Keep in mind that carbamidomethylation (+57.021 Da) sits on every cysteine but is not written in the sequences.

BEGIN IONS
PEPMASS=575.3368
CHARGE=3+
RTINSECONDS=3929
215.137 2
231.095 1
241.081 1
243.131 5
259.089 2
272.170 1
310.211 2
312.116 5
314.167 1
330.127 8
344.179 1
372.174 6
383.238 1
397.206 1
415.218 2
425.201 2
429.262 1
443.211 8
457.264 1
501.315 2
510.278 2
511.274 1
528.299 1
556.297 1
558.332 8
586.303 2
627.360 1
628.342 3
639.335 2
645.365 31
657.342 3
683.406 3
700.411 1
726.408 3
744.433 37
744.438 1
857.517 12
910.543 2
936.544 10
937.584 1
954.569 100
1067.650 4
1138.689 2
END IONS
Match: TIIEEAIPIVSGTKPR
Posterior probability: 99%
Calculated monoisotopic mass: 1722.9880 Da
Bonds covered: 11 of 15
Protein: Vitellogenin (LOC113039914, A0A6P6J2U4)
Protein positions: 746-761
Observed mass: 1722.989 Da
Order not fixed by the main ion series: T1-I2, I3-E4, T13-K14, P15-R16
Fragment matches:
  272.170 y2 +PR
  501.315 y4 +TK
  558.332 y5 +G
  645.365 y6 +S
  744.438 y7 +V
  857.517 y8 +I
  429.262 y8++
  954.569 y9 +P
  1067.650 y10 +I
  1138.689 y11 +A
  215.137 b2 +TI
  457.264 b4 +IE
  586.303 b5 +E
  657.342 b6 +A
  383.238 y3-NH3
  627.360 y6-H2O
  628.342 y6-NH3
  310.211 b3-H2O
  639.335 b6-H2O
  231.095 EE-CO internal
  241.081 EE-H2O internal
  243.131 IE internal
  259.089 EE internal
  312.116 EEA-H2O internal
  314.167 EAI internal
  330.127 EEA internal
  372.174 IEE internal
  443.211 IEEA internal

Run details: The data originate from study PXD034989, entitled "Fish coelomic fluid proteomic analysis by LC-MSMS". The proteins had been digested by trypsin. These spectra were measured on timsTOF Pro.